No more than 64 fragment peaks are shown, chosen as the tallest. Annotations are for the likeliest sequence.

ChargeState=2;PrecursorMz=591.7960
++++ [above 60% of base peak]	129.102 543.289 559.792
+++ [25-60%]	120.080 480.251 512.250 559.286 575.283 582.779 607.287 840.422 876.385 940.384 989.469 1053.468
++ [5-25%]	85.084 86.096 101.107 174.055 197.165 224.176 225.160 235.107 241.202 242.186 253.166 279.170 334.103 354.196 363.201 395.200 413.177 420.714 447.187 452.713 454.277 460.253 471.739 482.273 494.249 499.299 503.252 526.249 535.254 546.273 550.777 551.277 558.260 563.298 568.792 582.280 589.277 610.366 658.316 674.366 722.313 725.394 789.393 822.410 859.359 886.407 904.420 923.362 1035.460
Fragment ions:
559.79	precursor-CH4SO^2
120.08	imm. F
840.42	b7-CH4SO
482.27	b4-CH4SO
452.71	b7^2
526.25	b8^2
86.10	imm. L/I
546.27	b4
725.39	b6-CH4SO
279.17	y2
610.37	b5-CH4SO
904.42	b7
789.39	b6
395.20	b6^2
886.41	b7-H2O
101.11	imm. K
674.37	b5
Peptide: RM(ox)LEKDDFL [99%]
Chemical formula: C51H83N13O17S; Calculated mass: 1181.5751 Da; Error: +2.0 ppm; Explained intensity: 31%; Bonds covered: 5 of 8; Protein match: DNA-directed RNA polymerase III subunit RPC4 (POLR3D, P05423); Protein positions: 156-164; Protein's organism: Homo sapiens; Precursor neutral mass: 1181.577 Da; Stretches of unproven order: R1-E4

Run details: The sample was obtained from Homo sapiens. Conditions of this sample: run type: fraction series; strain: SK-N-MC expressing HLA-A*02:01; material: cells; health: Ewing sarcoma; treatment: interferon gamma; dose: 100 IU/mL; time: 24 h; extract: HLA class I peptides (bb7.2 immunoprecipitation); fraction: 2. Digestion: none; peptides measured without protease treatment. Spectra from Orbitrap Fusion, fragmentation method HCD.